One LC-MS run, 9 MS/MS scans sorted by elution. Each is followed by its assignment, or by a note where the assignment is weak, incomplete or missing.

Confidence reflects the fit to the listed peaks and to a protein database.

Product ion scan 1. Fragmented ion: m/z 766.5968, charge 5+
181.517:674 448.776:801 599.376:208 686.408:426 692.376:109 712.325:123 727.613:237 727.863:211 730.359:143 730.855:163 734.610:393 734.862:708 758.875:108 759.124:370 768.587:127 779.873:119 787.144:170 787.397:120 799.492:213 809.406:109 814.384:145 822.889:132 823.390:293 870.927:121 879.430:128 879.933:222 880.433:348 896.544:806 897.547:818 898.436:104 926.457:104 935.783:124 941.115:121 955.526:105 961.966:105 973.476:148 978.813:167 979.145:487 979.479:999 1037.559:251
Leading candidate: ERPEAEITTKTEGDSIYASAHKFEELPLSPELLK, 0.60
Marked peaks: y5 599.376; y6 +S 686.408; y7 +L 799.492; y8 +P 896.544; y8++ 448.776; b6 712.325; b8 +IT 926.457; b15++ 822.889; b16++ +I 879.430; b16++ isotope 879.933; b16++ 2nd isotope 880.433; y8 isotope 897.547

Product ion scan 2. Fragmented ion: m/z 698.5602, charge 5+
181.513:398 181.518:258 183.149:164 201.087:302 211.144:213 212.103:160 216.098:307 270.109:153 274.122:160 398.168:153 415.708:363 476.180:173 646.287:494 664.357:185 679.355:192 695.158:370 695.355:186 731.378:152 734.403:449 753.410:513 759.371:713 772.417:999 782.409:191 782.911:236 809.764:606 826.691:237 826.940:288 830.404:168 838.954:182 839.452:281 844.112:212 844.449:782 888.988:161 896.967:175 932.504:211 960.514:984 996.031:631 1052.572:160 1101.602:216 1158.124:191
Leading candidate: LC(cam)SDLGIAESQGGPLAGSVLQTLHQAYRPHNAK, 0.90
Theoretical neutral mass: 3487.7630 Da | Explained intensity: 68% | Backbone bonds with an ion: 14 of 32 | From protein: Uncharacterized protein (CHLRE_11g467580v5, A0A2K3D7D0) | Order not shown by the fragments: L1-C2, S3-D4, L5-G6, S10-Q11, G17-V19, Q21-K33
Marked peaks: y13++ 782.409; y14++ +L 838.954; y17++ +GSV 960.514; y18++ +A 996.031; y18+++ 664.357; y19++ +L 1052.572; y20+++ +P 734.403; y21+++ +G 753.410; y22++ +G 1158.124; y22+++ 772.417; y24+++ +SQ 844.112; b2 +LC(cam) 274.122; b4 +SD 476.180; b6 +LG 646.287; b7 +I 759.371; b8 +A 830.404; a7 731.378; parent-NH3^5 695.158; int PL-CO 183.149; int AE 201.087; int PL 211.144; int GGP 212.103; int SQ 216.098; parent-NH3^5 isotope 695.355; y13++ isotope 782.911; y14++ isotope 839.452

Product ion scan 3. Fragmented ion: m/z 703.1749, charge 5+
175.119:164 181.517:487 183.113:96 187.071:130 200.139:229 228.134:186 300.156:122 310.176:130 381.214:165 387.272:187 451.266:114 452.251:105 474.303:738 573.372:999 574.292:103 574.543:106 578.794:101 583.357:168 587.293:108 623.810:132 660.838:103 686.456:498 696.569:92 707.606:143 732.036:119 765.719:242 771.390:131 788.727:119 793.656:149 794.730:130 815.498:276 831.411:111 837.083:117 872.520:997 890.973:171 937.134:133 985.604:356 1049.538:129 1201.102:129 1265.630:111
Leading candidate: QVVAAISSPDKAALKEC(cam)AEQNTSQLGEIVSLVR, 0.90
Theoretical neutral mass: 3510.8352 Da | Explained intensity: 63% | Backbone bonds with an ion: 10 of 32 | From protein: AAA+ ATPase domain-containing protein (CHLRE_16g685450v5, A0A2K3CUR8) | Order not shown by the fragments: Q1-V2, V3-T22, S23-Q24, L31-V32
Marked peaks: y1 +R 175.119; y3 +LV 387.272; y4 +S 474.303; y5 +V 573.372; y6 +I 686.456; y7 +E 815.498; y8 +G 872.520; y9 +L 985.604; b2 +QV 228.134; b22+++ 771.390; b3-NH3 310.176; b4-NH3 381.214; b5-H2O 451.266; b5-NH3 452.251; a2 200.139; int GE 187.071; int LGE 300.156

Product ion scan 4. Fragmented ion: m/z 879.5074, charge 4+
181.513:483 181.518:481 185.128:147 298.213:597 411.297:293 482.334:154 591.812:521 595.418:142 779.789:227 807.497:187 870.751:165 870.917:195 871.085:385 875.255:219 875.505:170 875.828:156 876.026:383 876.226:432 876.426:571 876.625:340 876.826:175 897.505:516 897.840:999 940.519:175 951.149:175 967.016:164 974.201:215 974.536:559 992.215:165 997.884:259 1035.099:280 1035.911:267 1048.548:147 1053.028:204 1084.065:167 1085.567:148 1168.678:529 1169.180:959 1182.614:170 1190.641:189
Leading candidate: LALLLATEGPAEPAVPVRPVPIKPPEPVYANPAK, 0.90
Theoretical neutral mass: 3513.9963 Da | Explained intensity: 56% | Backbone bonds with an ion: 11 of 33 | From protein: Kinesin motor domain-containing protein (CHLRE_19g750197v5, A0A2K3CNE1) | Order not shown by the fragments: L1-A2, G9-E12, P13-V15, P16-K23, P25-K34
Marked peaks: y10 1085.567; y11 +P 1182.614; y11++ 591.812; y19++ 1035.099; y22++ +PAV 1168.678; y26+++ 897.505; y27+++ +E 940.519; y28+++ +T 974.201; y29+++ +A 997.884; b2 +LA 185.128; b3 +L 298.213; b4 +L 411.297; b6 +LA 595.418; b8-H2O 807.497; parent-NH3++++ 875.255; parent-NH3++++ isotope 875.505; y26+++ isotope 897.840; y28+++ isotope 974.536; y22++ isotope 1169.180

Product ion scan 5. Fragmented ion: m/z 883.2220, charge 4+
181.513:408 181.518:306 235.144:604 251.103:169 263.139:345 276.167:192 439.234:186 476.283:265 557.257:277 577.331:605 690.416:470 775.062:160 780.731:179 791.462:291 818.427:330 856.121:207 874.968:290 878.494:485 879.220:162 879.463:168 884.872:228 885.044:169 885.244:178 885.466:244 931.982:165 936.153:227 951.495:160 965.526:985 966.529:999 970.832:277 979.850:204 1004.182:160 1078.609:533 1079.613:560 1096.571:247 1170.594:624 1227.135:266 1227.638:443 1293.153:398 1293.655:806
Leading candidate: YVGFGSAPAPRPKPAAGGVDDLTNLLSSTLTTVTR, 0.90
Theoretical neutral mass: 3528.8576 Da | Explained intensity: 45% | Backbone bonds with an ion: 9 of 34 | From protein: Uncharacterized protein (CHLRE_09g386550v5, A8J1B8) | Order not shown by the fragments: Y1-V2, G3-L25, T32-V33, T34-R35
Marked peaks: y2 +TR 276.167; y4 +TV 476.283; y5 +T 577.331; y6 +L 690.416; y7 +T 791.462; y8 +S 878.494; y9 +S 965.526; y10 +L 1078.609; b2 +YV 263.139; a2 235.144; y9 isotope 966.529; y10 isotope 1079.613

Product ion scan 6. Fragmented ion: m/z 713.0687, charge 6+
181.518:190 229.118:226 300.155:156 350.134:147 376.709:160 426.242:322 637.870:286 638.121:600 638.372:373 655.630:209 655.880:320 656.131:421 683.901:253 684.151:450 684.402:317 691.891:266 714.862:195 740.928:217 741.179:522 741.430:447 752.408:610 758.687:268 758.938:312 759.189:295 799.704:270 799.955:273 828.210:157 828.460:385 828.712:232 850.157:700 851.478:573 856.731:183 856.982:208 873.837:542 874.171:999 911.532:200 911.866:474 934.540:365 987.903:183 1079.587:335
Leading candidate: LHGLPAYVLDYADLIAPNLVEKPFLKPVVITGPTTGERR, 0.60
Marked peaks: y13++ 691.891; y17++ 934.540; y23+++ 850.157; y24+++ +A 873.837; y25+++ +I 911.532; b7 752.408; b7++ 376.709; b8 +V 851.478; b8++ 426.242; b10 +LD 1079.587; b13++ +YAD 714.862; int ADL 300.155; int DYA 350.134; y24+++ isotope 874.171; y25+++ isotope 911.866

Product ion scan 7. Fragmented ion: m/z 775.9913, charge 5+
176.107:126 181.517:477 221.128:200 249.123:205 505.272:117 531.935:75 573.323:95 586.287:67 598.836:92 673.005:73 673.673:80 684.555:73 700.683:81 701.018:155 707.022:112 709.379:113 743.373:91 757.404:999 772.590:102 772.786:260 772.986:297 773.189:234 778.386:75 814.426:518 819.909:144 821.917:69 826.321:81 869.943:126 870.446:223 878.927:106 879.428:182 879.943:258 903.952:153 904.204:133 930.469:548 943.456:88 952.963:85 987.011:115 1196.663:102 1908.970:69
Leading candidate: FTFEDADISLKSTVMAFITMNPGYPGRAELPESLK, 0.90
Theoretical neutral mass: 3874.9161 Da | Explained intensity: 67% | Backbone bonds with an ion: 11 of 34 | Order not shown by the fragments: F1-T2, F3-D7, I8-K11, S12-A16, P22-Y24, P25-L30, P31-K35
Marked peaks: y5 573.323; y11 1196.663; y11++ 598.836; y14++ +PGY 757.404; y14+++ 505.272; y15++ +N 814.426; y16++ +M 879.943; y17++ +T 930.469; y18++ +I 987.011; y24+++ 870.446; b2 +FT 249.123; b7 826.321; b16++ 878.927; b17-H2O++ 943.456; a2 221.128; parent-NH3^5 772.590; parent-NH3^5 isotope 772.786; parent-NH3^5 2nd isotope 772.986; parent-NH3^5 3rd isotope 773.189; b16++ isotope 879.428

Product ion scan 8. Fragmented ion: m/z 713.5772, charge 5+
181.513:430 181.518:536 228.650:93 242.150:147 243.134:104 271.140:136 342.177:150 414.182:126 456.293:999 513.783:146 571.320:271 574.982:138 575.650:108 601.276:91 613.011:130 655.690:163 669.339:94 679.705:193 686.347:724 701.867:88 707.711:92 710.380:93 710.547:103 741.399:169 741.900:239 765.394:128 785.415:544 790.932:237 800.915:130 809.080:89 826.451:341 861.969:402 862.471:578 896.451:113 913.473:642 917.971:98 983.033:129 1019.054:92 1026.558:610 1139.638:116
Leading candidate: AAQAMQLGLALRQEVAALEAAGC(cam)TIIQVDDPALR, 0.90
Theoretical neutral mass: 3562.8600 Da | Explained intensity: 71% | Backbone bonds with an ion: 15 of 33 | Order not shown by the fragments: A1-Q3, M5-Q6, L7-E14, L18-E19, A20-T24, P31-R34
Marked peaks: y4 456.293; y4++ 228.650; y5 +D 571.320; y6 +D 686.347; y7 +V 785.415; y8 +Q 913.473; y9 +I 1026.558; y9++ 513.783; y10 +I 1139.638; b3 +AAQ 271.140; b4 +A 342.177; b6 +MQ 601.276; b14++ 741.399; b15++ +V 790.932; b16++ +A 826.451; b17++ +A 861.969; b19++ +LE 983.033; y8-NH3 896.451; int QL 242.150; int LE 243.134; b14++ isotope 741.900; b17++ isotope 862.471

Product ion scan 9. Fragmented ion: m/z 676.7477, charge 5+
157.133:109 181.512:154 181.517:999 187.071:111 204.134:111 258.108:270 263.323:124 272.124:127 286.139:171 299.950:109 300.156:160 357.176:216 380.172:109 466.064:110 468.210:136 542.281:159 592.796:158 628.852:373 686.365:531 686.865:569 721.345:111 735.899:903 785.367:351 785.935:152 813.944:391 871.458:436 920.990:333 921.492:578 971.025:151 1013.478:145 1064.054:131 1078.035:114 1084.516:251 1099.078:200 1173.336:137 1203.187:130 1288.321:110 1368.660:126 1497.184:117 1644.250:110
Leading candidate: ALDEIGDAVEAVADAVVDGVVDGANAVKDGAVAVGK, 0.90
Theoretical neutral mass: 3378.7155 Da | Explained intensity: 66% | Backbone bonds with an ion: 13 of 35 | From protein: Uncharacterized protein (CHLRE_14g632350v5, A0A2K3CYS9) | Order not shown by the fragments: A1-D3, E4-I5, G6-A8, V9-E10, A13-V16, G19-V20, G23-V34, G35-K36
Marked peaks: y2 +GK 204.134; y14++ 628.852; y15++ +D 686.365; y16++ +V 735.899; y18++ +GV 813.944; y19++ +D 871.458; y20++ +V 920.990; y24++ 1099.078; b3 +ALD 300.156; b5 +EI 542.281; b8 +GDA 785.367; b10 +VE 1013.478; b11 +A 1084.516; a2 157.133; int DA 187.071; int ADA 258.108; int VDG 272.124; int IGD 286.139; int IGDA 357.176; y15++ isotope 686.865; y20++ isotope 921.492

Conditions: Sample origin: Chlamydomonas reinhardtii. Deciliated cilia cross-linked in situ with 1 mM DSSO, acetone precipitated, reduced, alkylated, digested with trypsin/LysC, C18 desalted, fractionated by Superdex 30 size exclusion chromatography; Orbitrap Eclipse LC-MS with FAIMS at several compensation voltages. Conditions of this sample: strain: CC-4422 (dhc1b-3, mt+); genotype: dhc1b-3 temperature-sensitive dynein-2 heavy chain mutant; material: cilia; treatment: 34 °C for 10 hours, in situ DSSO cross-linking; medium: Tris-acetate-phosphate (TAP); extract: DSSO cross-linked peptides, size exclusion chromatography fraction; fraction: SEC B2. Digest: trypsin. For these measurements the instrument was Orbitrap Eclipse.